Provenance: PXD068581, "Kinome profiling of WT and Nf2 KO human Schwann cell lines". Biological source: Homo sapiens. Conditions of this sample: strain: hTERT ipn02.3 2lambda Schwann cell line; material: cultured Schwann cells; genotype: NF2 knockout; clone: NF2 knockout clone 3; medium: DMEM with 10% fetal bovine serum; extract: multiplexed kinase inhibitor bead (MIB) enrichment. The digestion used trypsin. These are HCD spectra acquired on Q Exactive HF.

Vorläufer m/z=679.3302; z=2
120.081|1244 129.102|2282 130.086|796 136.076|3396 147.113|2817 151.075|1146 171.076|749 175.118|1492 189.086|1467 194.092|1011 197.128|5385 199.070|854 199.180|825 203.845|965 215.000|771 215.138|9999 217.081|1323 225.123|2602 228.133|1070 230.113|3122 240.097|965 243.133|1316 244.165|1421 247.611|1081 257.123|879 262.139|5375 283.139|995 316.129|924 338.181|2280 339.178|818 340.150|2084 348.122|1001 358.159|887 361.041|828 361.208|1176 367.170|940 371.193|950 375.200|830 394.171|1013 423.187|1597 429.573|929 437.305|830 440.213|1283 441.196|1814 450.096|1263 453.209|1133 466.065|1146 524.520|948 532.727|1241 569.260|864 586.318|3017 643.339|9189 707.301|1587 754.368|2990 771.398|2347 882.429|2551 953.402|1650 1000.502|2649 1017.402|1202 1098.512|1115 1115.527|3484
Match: ELDTQQGPQVDK, probability 99%
Formula: C56H92N16O23
Calculated mass: 1356.6521 Da
Precursor mass error: -4.6 ppm
Matched intensity: 62%
Bonds covered: 8 of 11
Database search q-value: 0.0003
Protein: Aldehyde dehydrogenase X, mitochondrial (ALDH1B1, P30837)
Species: Homo sapiens
Specificity: one end was not made by the enzyme
Order not shown by the fragments: E1-L2, T4-Q5, P8-Q9
Annotation: 215.138 -> a2; 643.339 -> y6; 262.139 -> y2; 1115.527 -> y10; 230.113 -> TQ internal; 586.318 -> y5; 754.368 -> y7-NH3; 147.113 -> y1; 1000.502 -> y9; 225.123 -> b2-H2O; 882.429 -> y8-NH3; 771.398 -> y7; 129.102 -> y1-H2O; 340.150 -> b3-H2O; 441.196 -> b4-H2O; 189.086 -> DT-CO internal; 217.081 -> DT internal; 243.133 -> b2; 440.213 -> PQVD internal; 361.208 -> y3; 1098.512 -> y10-NH3; 228.133 -> QV internal; 283.139 -> QGP internal; 358.159 -> b3; 257.123 -> QQ internal; 569.260 -> b5-H2O; 199.070 -> DT-H2O internal; 130.086 -> y1-NH3